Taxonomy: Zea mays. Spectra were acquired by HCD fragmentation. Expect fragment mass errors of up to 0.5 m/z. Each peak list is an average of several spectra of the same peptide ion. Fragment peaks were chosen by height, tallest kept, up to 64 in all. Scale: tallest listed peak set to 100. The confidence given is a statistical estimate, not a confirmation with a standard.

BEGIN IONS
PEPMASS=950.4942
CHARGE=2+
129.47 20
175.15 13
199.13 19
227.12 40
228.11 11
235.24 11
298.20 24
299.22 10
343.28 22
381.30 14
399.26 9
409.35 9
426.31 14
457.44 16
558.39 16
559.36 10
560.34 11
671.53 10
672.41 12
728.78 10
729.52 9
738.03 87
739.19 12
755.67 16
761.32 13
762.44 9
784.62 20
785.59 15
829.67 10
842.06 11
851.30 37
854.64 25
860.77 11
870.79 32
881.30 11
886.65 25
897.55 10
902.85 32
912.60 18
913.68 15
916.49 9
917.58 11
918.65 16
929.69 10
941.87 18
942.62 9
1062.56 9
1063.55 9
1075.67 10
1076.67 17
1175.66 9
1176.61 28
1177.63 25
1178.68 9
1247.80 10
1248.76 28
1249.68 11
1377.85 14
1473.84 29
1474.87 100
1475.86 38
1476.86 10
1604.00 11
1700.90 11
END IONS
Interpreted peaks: 175.15 y1, 343.28 y3, 409.35 b4-NH3, 426.31 b4, 457.44 y4 or y8^2, 558.39 y5, 671.53 y6, 738.03 y13^2, 784.62 y7, 842.06 y15-H2O^2, 851.30 y15^2, 886.65 y16^2, 941.87 parent-H2O^2, 1076.67 y9, 1248.76 y11, 1249.68 y11+i, 1377.85 y12, 1474.87 y13, 1475.86 y13+i, 1604.00 y14, 1700.90 y15
Assignment: KAPEPEATYQ(+0.98)LLTNPAR
Estimated probability: 70%
Other contenders: KAPEPEATYQLLTN(+0.98)PAR [25%]
Same sequence; the site is what is uncertain.